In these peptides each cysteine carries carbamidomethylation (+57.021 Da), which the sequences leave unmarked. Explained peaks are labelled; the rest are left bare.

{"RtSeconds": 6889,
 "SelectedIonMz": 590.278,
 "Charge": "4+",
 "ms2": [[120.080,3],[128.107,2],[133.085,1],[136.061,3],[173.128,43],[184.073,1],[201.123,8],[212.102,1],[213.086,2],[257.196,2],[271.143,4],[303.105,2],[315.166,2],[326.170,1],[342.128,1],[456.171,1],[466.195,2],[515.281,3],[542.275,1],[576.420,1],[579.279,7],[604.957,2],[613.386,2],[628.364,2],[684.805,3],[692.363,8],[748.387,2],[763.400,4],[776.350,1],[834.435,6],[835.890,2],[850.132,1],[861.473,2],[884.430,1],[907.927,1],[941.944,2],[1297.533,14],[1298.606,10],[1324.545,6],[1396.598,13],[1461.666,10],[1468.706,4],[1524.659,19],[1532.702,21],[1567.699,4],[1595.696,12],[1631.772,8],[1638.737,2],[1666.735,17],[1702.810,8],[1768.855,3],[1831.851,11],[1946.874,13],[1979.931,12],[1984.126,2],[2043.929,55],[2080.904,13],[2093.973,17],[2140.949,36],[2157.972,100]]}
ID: unassigned
Observed mass: 2357.083 Da

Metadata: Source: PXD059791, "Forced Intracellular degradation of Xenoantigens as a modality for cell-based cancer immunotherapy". Sample: Mus musculus. Conditions of this sample: material: mesenchymal stromal cells; extract: H2-Kb-bound peptides (MHC class I immunoprecipitation). Proteolytic enzyme: trypsin. What were the spectra measured on? Orbitrap Fusion Lumos.